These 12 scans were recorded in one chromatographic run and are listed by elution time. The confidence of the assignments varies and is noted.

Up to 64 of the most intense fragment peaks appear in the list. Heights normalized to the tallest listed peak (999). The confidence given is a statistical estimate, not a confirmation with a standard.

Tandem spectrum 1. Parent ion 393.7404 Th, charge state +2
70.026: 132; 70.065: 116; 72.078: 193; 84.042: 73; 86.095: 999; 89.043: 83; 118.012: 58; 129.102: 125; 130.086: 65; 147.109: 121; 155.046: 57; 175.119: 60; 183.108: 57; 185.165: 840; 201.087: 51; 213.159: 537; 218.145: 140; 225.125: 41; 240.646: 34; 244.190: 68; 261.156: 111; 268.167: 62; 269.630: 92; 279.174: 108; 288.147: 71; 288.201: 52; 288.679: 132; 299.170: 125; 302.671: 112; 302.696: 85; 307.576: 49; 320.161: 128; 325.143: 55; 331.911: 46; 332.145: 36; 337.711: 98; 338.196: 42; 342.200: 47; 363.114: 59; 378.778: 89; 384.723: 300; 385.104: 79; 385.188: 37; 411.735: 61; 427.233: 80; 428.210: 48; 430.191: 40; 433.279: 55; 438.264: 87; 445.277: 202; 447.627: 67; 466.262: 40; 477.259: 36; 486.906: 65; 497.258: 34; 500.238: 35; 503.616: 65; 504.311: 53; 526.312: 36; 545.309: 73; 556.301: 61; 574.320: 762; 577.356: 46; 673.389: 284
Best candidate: IVEAINK [80%]
Measured neutral mass: 785.466 Da
Peaks accounted for:
86.095 immonium L/I
129.102 y1-18
130.086 y1-17
185.165 a2
201.087 int EA
213.159 b2
261.156 y2
299.170 int AIN
342.200 b3
445.277 y4
574.320 y5
673.389 y6

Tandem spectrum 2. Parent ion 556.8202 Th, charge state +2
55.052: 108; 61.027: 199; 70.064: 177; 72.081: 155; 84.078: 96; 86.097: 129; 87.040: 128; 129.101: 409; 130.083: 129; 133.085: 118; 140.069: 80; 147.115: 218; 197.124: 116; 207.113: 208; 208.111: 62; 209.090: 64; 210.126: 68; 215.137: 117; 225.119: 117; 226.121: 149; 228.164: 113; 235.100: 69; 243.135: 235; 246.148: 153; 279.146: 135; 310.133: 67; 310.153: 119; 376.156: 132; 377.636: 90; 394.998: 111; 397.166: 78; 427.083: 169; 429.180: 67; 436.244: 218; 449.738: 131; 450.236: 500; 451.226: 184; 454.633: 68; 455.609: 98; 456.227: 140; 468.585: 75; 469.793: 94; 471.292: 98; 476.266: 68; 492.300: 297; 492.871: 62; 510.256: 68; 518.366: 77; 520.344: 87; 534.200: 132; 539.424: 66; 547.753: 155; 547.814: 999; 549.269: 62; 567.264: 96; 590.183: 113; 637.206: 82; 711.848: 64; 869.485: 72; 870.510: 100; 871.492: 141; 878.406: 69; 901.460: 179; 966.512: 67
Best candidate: ELGDKVPGAVK [90%]
Precursor error: +1.9 ppm
Matched intensity: 31%
Measured neutral mass: 1111.626 Da
Residues whose order the peaks leave open: G3-V6, P7-V10
Peaks accounted for:
70.064 immonium P
72.081 immonium V
86.097 immonium L/I
147.115 y1
215.137 a2
226.121 int PGA
243.135 b2
397.166 b4-18
471.292 y5
492.300 y10^2
547.814 p-18^2
870.510 y9
966.512 b10

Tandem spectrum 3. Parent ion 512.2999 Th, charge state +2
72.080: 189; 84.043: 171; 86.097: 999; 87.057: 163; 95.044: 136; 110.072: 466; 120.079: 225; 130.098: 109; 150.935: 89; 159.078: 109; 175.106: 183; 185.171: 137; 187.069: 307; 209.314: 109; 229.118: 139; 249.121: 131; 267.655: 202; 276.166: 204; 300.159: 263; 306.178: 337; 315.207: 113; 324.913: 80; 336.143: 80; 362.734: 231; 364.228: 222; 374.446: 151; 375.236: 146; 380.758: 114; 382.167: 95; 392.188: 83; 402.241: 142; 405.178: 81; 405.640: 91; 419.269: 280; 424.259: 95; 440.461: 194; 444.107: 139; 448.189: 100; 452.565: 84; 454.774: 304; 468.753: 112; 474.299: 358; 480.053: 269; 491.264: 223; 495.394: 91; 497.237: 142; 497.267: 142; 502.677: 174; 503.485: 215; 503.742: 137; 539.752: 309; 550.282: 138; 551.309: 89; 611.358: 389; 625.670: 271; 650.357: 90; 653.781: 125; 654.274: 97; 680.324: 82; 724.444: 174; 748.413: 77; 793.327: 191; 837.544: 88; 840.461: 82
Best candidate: DALIHVVTR [99%]
Precursor error: -2.0 ppm
Matched intensity: 34%
Source protein: KH domain-containing protein (L484_013579, W9QPS3)
Measured neutral mass: 1022.585 Da
Residues whose order the peaks leave open: D1-A2, T8-R9
Peaks accounted for:
72.080 immonium V
86.097 immonium L/I
110.072 immonium H
159.078 a2
187.069 b2
276.166 y2
300.159 b3
375.236 y3
419.269 y7^2
474.299 y4
611.358 y5
724.444 y6
837.544 y7

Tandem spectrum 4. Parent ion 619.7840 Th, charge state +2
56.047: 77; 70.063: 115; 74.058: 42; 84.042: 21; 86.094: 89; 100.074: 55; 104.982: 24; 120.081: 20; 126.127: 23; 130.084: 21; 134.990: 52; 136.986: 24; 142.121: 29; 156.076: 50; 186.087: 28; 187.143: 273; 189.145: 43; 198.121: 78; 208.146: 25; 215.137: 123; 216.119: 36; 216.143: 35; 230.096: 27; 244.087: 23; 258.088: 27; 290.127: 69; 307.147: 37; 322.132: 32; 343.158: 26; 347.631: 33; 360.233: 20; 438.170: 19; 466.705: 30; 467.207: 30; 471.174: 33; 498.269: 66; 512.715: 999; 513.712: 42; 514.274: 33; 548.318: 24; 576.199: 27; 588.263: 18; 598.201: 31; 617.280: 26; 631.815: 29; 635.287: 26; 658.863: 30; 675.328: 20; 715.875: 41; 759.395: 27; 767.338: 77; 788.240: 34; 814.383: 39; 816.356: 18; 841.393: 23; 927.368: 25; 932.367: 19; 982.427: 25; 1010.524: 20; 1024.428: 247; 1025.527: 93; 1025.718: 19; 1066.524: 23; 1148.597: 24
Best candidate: TIPC(cam)LSEMC(cam)K [90%]
Precursor error: +2.4 ppm
Matched intensity: 54%
Source protein: Aspartic proteinase nepenthesin-1 (L484_019203, W9QQY3)
Measured neutral mass: 1237.553 Da
Residues whose order the peaks leave open: T1-I2, L5-M8, C9-K10
Peaks accounted for:
70.063 immonium P
86.094 immonium L/I
130.084 y1-17
187.143 a2
215.137 b2
230.096 int PC(cam)-28
258.088 int PC(cam)
307.147 y2
512.715 y8^2
767.338 y6
927.368 y7
1024.428 y8

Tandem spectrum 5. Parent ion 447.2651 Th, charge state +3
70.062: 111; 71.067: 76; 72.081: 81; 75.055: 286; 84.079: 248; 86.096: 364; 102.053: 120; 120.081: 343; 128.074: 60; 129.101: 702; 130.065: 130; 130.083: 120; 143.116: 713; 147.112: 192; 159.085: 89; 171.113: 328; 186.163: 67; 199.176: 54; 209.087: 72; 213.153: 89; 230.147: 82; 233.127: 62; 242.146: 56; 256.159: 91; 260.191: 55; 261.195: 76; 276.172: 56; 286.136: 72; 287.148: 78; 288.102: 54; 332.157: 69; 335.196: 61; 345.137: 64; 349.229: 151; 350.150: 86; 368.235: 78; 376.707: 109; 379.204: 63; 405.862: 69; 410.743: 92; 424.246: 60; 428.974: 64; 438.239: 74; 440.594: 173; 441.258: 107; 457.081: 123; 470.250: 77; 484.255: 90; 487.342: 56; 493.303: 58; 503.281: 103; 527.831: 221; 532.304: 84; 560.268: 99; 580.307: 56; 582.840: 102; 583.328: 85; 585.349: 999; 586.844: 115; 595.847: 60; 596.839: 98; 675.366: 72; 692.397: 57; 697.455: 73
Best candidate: GIDAGTKPIINLK [75%]
Measured neutral mass: 1338.773 Da
Peaks accounted for:
70.062 immonium P
86.096 immonium L/I
129.101 y1-18
130.083 y1-17
143.116 a2
147.112 y1
171.113 b2
260.191 y2
286.136 b3
345.137 int DAGT
349.229 y6^2
441.258 p-18^3
527.831 y10^2
585.349 y11^2
697.455 y6

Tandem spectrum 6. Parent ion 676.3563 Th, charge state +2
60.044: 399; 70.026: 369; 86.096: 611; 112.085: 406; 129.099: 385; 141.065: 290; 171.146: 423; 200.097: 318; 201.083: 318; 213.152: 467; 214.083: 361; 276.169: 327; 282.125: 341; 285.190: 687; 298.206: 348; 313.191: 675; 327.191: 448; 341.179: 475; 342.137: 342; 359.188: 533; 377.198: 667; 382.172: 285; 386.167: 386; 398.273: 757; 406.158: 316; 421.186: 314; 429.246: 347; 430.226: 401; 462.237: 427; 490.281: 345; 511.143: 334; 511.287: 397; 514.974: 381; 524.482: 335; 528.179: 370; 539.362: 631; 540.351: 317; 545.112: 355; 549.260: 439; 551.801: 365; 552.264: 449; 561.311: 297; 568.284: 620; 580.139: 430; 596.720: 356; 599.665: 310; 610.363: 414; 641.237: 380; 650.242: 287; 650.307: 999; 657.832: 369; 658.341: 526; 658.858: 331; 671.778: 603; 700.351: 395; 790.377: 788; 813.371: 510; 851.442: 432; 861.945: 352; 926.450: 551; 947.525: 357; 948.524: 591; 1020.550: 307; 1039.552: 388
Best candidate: GAAILLYTSGETR [90%]
Precursor error: -12.0 ppm
Matched intensity: 23%
Source protein: DEAD-box ATP-dependent RNA helicase 53 (L484_017721, W9T057)
Measured neutral mass: 1350.698 Da
Residues whose order the peaks leave open: G1-I4, T12-R13
Peaks accounted for:
60.044 immonium S
86.096 immonium L/I
276.169 y2
313.191 b4
462.237 y4
539.362 b6
549.260 y5
650.307 y6
813.371 y7
926.450 y8
947.525 b10
1039.552 y9

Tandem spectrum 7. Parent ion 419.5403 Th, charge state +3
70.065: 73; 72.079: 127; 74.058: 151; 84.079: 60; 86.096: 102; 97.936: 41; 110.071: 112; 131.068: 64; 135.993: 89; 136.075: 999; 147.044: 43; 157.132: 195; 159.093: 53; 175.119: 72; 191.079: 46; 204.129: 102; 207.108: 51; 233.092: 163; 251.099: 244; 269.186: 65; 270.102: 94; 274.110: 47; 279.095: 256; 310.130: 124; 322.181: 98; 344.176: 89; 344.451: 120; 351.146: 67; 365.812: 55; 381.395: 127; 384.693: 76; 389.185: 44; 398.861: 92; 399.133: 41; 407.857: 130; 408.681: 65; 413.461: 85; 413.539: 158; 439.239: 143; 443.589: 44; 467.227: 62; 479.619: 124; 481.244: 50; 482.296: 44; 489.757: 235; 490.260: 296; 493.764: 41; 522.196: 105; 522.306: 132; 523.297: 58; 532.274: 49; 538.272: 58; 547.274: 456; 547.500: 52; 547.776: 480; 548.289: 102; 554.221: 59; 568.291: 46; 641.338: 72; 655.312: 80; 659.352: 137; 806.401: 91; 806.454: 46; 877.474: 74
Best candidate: YDTAFHSLFR [99%]
Precursor error: +0.4 ppm
Matched intensity: 49%
Source protein: Phospholipase D (L484_025784, W9R3T9)
Measured neutral mass: 1255.599 Da
Residues whose order the peaks leave open: A4-F5, S7-L8
Peaks accounted for:
86.096 immonium L/I
110.071 immonium H
136.075 immonium Y
175.119 y1
251.099 a2
279.095 b2
322.181 y2
413.539 p-18^3
439.239 y7^2
481.244 y8-17^2
489.757 y8^2
522.306 y4
538.272 y9-18^2
547.274 y9^2
547.776 y9^2 13C
659.352 y5
877.474 y7

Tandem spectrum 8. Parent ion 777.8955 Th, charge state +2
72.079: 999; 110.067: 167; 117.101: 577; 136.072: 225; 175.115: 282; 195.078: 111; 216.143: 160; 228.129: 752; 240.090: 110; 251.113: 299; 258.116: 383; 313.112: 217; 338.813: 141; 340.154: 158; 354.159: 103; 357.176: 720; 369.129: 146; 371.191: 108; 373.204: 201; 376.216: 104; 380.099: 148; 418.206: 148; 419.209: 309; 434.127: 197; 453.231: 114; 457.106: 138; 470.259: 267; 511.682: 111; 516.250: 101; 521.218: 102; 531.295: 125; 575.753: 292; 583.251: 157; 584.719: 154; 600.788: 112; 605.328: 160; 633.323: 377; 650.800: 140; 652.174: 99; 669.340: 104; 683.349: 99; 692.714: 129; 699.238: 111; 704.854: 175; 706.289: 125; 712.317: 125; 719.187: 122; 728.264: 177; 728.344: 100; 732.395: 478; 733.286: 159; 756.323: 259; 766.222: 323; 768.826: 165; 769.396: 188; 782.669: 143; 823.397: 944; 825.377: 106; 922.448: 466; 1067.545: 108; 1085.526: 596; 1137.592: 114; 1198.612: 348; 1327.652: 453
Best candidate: VQELYVYEINER [99%]
Precursor error: +2.5 ppm
Matched intensity: 43%
Source protein: allene-oxide cyclase (L484_008669, W9SBB1)
Measured neutral mass: 1553.776 Da
Residues whose order the peaks leave open: V1-Q2, Y7-E8, N10-R12
Peaks accounted for:
72.079 immonium V
340.154 b3-17
357.176 b3
371.191 int QEL
418.206 y3
453.231 b4-17
470.259 b4
531.295 y4
605.328 a5
633.323 b5
732.395 b6
823.397 y6
922.448 y7
1085.526 y8
1137.592 b9
1198.612 y9
1327.652 y10

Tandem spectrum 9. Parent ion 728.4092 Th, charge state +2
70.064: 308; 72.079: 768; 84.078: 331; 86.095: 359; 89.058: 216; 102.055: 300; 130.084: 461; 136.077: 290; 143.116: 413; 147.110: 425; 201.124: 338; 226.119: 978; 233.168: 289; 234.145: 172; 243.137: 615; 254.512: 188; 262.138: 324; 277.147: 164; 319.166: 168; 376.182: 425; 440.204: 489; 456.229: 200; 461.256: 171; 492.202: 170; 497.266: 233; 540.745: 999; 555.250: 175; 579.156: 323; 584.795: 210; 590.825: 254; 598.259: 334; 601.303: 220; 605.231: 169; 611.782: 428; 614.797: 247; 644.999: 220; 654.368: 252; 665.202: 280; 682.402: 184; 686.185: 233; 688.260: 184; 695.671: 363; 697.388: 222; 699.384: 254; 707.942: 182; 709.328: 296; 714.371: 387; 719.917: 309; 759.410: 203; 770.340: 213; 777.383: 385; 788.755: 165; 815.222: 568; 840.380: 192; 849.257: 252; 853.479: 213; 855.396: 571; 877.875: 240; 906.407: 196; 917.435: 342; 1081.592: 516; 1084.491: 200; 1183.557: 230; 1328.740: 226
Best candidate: RLNLEAVGVELDK [90%]
Precursor error: -3.7 ppm
Matched intensity: 20%
Measured neutral mass: 1454.804 Da
Residues whose order the peaks leave open: R1-A6, V7-G8, V9-E10
Peaks accounted for:
72.079 immonium V
86.095 immonium L/I
102.055 immonium E
130.084 y1-17
147.110 y1
262.138 y2
584.795 y11-18^2
697.388 b6
759.410 y7
853.479 b8
1081.592 b10

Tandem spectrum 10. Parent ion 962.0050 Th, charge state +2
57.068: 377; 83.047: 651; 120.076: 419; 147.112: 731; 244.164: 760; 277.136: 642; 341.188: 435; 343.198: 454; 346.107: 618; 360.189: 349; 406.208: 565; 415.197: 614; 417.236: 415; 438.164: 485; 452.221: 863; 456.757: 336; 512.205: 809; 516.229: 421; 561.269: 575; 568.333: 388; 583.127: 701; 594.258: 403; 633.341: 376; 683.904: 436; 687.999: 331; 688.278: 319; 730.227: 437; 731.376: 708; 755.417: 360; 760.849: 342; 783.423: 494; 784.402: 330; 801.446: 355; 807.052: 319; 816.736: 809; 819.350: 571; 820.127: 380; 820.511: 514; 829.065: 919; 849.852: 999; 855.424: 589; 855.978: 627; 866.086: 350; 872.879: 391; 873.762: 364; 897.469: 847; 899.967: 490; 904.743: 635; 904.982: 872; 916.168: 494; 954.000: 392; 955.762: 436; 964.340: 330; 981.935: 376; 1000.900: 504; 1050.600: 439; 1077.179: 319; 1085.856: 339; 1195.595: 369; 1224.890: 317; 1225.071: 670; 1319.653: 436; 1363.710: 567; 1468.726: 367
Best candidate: DGIQFPDVIHAFKPNPK [90%]
Precursor error: -5.0 ppm
Matched intensity: 11%
Source protein: Catalase (A0A6G8IRL7)
Measured neutral mass: 1921.995 Da
Residues whose order the peaks leave open: D1-Q4, P6-H10, A11-P14
Peaks accounted for:
147.112 y1
244.164 y2
341.188 y3-17
561.269 b5
755.417 y13^2
783.423 b14^2
801.446 y7

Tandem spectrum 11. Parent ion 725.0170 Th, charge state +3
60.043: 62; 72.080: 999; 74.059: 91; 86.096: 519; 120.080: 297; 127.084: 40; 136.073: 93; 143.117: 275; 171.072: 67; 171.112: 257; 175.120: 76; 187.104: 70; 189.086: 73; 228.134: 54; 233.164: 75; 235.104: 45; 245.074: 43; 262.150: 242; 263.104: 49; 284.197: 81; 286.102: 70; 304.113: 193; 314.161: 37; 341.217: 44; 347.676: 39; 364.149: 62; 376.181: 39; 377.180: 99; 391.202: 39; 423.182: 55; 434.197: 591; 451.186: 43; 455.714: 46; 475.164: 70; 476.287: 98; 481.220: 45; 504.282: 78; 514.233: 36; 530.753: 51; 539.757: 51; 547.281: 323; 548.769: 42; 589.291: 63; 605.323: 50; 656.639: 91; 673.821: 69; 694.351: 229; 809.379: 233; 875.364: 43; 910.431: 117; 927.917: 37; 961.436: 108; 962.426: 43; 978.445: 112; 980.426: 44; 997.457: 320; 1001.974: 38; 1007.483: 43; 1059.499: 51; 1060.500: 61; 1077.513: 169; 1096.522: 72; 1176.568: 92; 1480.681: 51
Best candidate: GILGYTEEDVVSTDFIGDSR [99%]
Precursor error: +3.2 ppm
Matched intensity: 84%
Source protein: glyceraldehyde-3-phosphate dehydrogenase (phosphorylating) (g3pdh, A0A1S6PVK8)
Measured neutral mass: 2172.029 Da
Residues whose order the peaks leave open: G1-I2, E7-D9
Peaks accounted for:
72.080 immonium V
74.059 immonium T
86.096 immonium L/I
120.080 immonium F
136.073 immonium Y
143.117 a2
171.112 b2
175.120 y1
189.086 int ST
262.150 y2
263.104 int DF
284.197 b3
286.102 int STD-18
304.113 int STD
341.217 b4
347.676 y6^2
364.149 int TDF
377.180 y3
434.197 y4
455.714 y8^2
475.164 int TEED
476.287 a5
504.282 b5
539.757 y10-18^2
547.281 y5
548.769 y10^2
589.291 y11-18^2
605.323 b6
694.351 y6
809.379 y7
910.431 y8
978.445 b9
980.426 y9-17
997.457 y9
1001.974 y18^2
1059.499 b10-18
1060.500 b10-18 13C
1077.513 b10
1096.522 y10
1176.568 b11

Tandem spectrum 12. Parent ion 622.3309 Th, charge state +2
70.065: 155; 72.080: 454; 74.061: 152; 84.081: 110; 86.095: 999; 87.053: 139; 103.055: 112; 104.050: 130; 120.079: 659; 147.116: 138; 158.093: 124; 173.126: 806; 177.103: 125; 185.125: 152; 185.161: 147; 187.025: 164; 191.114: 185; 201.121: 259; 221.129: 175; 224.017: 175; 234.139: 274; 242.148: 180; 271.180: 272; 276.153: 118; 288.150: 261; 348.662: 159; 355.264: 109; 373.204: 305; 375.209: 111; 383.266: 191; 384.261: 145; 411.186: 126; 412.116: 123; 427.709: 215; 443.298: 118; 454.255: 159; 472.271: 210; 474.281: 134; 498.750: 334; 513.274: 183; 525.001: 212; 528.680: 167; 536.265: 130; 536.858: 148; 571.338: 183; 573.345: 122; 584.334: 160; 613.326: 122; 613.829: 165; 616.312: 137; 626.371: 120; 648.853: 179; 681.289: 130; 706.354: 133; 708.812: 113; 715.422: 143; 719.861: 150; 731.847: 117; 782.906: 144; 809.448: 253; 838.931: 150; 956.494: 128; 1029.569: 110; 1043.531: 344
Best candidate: SLSFTVFLDSK [90%]
Precursor error: -1.9 ppm
Matched intensity: 36%
Source protein: Alpha-L-fucosidase 2 (L484_002039, W9QW37)
Measured neutral mass: 1242.647 Da
Residues whose order the peaks leave open: S1-L2, F4-T5, V6-D9, S10-K11
Peaks accounted for:
72.080 immonium V
86.095 immonium L/I
120.079 immonium F
173.126 a2
201.121 b2
234.139 y2
288.150 b3
536.265 b5
613.326 p-18^2
613.829 p-18^2 13C
956.494 y8
1043.531 y9

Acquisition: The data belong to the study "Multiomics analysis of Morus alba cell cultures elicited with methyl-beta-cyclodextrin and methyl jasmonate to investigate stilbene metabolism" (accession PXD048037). This sample is of Morus alba origin. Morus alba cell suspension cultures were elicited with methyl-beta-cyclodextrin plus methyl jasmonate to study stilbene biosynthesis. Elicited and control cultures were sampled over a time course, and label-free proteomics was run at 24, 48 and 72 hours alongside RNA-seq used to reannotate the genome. Recorded for this sample: material: suspension culture cells; extract: total protein, phenol extraction, tryptic digest; time: 24 h. The proteins underwent trypsin digestion. Instrument: 6550 iFunnel Q-TOF LC/MS (fragmentation by CID).